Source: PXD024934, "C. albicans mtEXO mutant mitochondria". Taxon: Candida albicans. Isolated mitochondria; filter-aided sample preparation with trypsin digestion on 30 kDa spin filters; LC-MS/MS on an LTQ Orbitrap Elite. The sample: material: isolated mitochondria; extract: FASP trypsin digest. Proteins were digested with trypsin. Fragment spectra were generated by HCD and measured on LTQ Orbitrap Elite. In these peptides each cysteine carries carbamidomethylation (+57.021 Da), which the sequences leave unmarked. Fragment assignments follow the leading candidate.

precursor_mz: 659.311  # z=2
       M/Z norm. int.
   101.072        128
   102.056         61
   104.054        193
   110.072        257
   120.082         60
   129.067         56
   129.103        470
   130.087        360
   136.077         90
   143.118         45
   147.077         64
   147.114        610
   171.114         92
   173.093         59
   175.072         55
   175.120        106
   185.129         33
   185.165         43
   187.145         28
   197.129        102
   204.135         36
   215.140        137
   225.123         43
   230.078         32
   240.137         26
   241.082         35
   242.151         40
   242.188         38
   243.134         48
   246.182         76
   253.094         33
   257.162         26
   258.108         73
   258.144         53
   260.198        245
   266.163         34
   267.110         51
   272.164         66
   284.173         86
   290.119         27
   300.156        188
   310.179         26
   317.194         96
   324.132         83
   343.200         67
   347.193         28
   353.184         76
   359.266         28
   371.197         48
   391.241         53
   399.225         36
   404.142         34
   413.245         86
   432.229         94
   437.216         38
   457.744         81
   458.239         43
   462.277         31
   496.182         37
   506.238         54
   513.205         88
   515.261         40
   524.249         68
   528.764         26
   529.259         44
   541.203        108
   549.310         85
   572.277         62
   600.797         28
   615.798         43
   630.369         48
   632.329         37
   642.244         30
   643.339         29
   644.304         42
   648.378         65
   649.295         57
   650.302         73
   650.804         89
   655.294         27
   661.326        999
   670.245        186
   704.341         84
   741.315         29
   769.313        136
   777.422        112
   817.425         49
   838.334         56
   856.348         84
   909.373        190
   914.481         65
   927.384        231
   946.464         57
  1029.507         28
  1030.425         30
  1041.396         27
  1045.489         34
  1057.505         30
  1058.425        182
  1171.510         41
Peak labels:
- y1, 147.114
- y2, 260.198
- y3, 391.241
- y4, 462.277
- y5, 549.310
- y6, 648.378
- y7, 777.422
- y8, 914.481
- y8++, 457.744
- y9, 1029.507
- y9++, 515.261
- y10++, 572.277
- y11++, 615.798
- b2, 175.072
- b4, 404.142
- b5, 541.203
- b6, 670.245
- b7, 769.313
- b8, 856.348
- b9, 927.384
- b10, 1058.425
- b11, 1171.510
- y1-H2O, 129.103
- y1-NH3, 130.087
- y2-H2O, 242.188
- y6-H2O, 630.369
- b8-H2O, 838.334
- b9-H2O, 909.373
- b10-NH3, 1041.396
- a2, 147.077
- a5, 513.205
- a7, 741.315
- a10, 1030.425
- parent-H2O++, 650.302
- parent-NH3++, 650.804
- int. ND, 230.078
- int. VSA-H2O, 240.137
- int. DH, 253.094
- int. VSA, 258.144
- int. HE, 267.110
- int. SAM, 290.119
- int. NDHE, 496.182
- imm E, 102.056
- imm M, 104.054
- imm H, 110.072
Top hit: SSNDHEVSAMLK, high, 99%
Modified residues: none
Chemical formula: C53H88N16O21S
Calculated monoisotopic mass: 1316.6031 Da
Explained intensity: 54%
Bonds covered: 11 of 11
Likely co-fragmented peptide: ELQEIYQEHK (2+), giving b2 243.134, y2 284.173, b3 371.197, y5 704.341, y6 817.425, y7 946.464